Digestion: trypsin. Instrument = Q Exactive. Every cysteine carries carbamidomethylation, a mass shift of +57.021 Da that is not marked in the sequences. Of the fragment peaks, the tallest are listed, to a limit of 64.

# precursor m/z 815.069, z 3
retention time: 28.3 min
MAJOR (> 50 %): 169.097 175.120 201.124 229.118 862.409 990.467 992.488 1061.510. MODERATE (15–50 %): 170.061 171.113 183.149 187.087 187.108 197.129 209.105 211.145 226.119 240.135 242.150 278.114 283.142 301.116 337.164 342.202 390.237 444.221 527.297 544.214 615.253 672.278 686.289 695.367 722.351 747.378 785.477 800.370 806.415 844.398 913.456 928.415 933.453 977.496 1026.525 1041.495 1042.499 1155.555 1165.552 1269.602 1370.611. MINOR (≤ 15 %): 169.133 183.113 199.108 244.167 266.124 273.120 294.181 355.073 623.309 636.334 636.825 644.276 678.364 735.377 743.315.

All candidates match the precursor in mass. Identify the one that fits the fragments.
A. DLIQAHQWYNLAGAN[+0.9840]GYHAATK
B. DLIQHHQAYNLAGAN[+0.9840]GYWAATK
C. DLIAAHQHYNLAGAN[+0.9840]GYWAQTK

Candidate A: DLIQAHQWYNLAGAN[+0.9840]GYHAATK. Matched b and y ions: 14 for A, 3 for B and 2 for C.

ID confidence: near certain, 99%
Matched peaks:
ion	m/z
y4-NH3++	187.11
a2	201.12
internal-AH	209.11
b2	229.12
internal-IQ	242.15
internal-HQ	266.12
internal-YN	278.11
internal-GAN[+0.9840]G	301.12
y6-NH3++	337.16
b3	342.20
y4	390.24
y5	527.30
b6	678.36
y7	747.38
b7	806.42
y8-H2O	844.40
y8	862.41
y9	933.45
y10	990.47
b8	992.49
y19-H2O++	1042.50
y11	1061.51
b9	1155.56
b10	1269.60